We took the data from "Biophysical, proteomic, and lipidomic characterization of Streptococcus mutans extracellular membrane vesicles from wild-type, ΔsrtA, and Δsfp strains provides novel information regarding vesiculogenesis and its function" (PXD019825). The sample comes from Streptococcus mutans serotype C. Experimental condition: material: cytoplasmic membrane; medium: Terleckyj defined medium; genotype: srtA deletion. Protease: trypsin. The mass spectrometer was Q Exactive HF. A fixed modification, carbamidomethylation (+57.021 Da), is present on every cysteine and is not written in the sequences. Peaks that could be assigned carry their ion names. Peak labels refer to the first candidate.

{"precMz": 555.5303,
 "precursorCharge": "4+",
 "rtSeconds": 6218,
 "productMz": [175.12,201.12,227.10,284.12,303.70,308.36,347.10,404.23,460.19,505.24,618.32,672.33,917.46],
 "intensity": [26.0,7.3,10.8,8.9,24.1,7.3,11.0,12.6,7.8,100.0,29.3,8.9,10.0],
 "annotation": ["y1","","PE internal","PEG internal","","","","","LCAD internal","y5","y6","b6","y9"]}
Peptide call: VLCADLLAPEGYGEIIGGSER - high, 90%
Modifications: only the fixed ones
Calculated mass: 2218.0940 Da
Precursor error: -0.9 ppm
Explained intensity: 76%
Bonds covered: 5 of 20
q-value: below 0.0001
From protein: Asparagine--tRNA ligase (asnS, Q8DTM2)
Organism: Streptococcus mutans
Measured neutral mass: 2218.092 Da
Order not fixed by the main ion series: V1-L6, L7-Y12, G13-I15, G17-E20